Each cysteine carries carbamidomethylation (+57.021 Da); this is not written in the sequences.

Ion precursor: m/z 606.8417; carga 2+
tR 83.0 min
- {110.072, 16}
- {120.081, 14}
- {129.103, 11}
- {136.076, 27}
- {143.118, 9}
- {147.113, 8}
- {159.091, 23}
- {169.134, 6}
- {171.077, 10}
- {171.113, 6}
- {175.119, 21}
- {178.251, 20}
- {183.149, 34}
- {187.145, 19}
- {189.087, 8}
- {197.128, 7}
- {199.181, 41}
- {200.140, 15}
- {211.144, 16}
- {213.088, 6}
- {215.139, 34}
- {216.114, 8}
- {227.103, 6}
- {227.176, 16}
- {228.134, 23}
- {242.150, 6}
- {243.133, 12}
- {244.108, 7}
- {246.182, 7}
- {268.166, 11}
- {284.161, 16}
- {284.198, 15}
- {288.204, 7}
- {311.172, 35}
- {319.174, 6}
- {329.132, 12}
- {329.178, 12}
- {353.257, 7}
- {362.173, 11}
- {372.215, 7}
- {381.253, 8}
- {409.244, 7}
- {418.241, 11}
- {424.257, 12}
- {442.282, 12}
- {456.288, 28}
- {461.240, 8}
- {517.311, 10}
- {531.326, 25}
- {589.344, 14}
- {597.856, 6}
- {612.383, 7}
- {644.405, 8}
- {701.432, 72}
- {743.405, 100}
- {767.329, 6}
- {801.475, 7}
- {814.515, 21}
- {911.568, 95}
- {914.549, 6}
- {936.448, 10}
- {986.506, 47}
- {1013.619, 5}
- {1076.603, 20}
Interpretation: LIGWPELAGTR, probability 99%
Modified residues: none
Explained intensity: 25%
Bond coverage: 5 of 10
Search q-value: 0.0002
Assigned peaks:
- {110.072, 16} unassigned
- {120.081, 14} unassigned
- {129.103, 11} unassigned
- {136.076, 27} unassigned
- {143.118, 9} unassigned
- {147.113, 8} unassigned
- {159.091, 23} W immonium
- {169.134, 6} unassigned
- {171.077, 10} unassigned
- {171.113, 6} unassigned
- {175.119, 21} y1
- {178.251, 20} unassigned
- {183.149, 34} unassigned
- {187.145, 19} unassigned
- {189.087, 8} unassigned
- {197.128, 7} unassigned
- {199.181, 41} a2
- {200.140, 15} unassigned
- {211.144, 16} unassigned
- {213.088, 6} unassigned
- {215.139, 34} unassigned
- {216.114, 8} unassigned
- {227.103, 6} unassigned
- {227.176, 16} b2
- {228.134, 23} unassigned
- {242.150, 6} internal-LAG
- {243.133, 12} unassigned
- {244.108, 7} unassigned
- {246.182, 7} unassigned
- {268.166, 11} unassigned
- {284.161, 16} unassigned
- {284.198, 15} b3
- {288.204, 7} unassigned
- {311.172, 35} unassigned
- {319.174, 6} unassigned
- {329.132, 12} unassigned
- {329.178, 12} unassigned
- {353.257, 7} unassigned
- {362.173, 11} unassigned
- {372.215, 7} unassigned
- {381.253, 8} unassigned
- {409.244, 7} unassigned
- {418.241, 11} unassigned
- {424.257, 12} unassigned
- {442.282, 12} unassigned
- {456.288, 28} unassigned
- {461.240, 8} unassigned
- {517.311, 10} y5
- {531.326, 25} unassigned
- {589.344, 14} unassigned
- {597.856, 6} unassigned
- {612.383, 7} unassigned
- {644.405, 8} unassigned
- {701.432, 72} unassigned
- {743.405, 100} y7
- {767.329, 6} unassigned
- {801.475, 7} unassigned
- {814.515, 21} unassigned
- {911.568, 95} unassigned
- {914.549, 6} unassigned
- {936.448, 10} unassigned
- {986.506, 47} y9
- {1013.619, 5} unassigned
- {1076.603, 20} unassigned

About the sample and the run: The specimen is from Moorella thermoacetica ATCC 39073. Sample conditions: strain: ATCC 39073. The digesting enzyme was trypsin. Instrument: Orbitrap Fusion Lumos; fragmentation: HCD.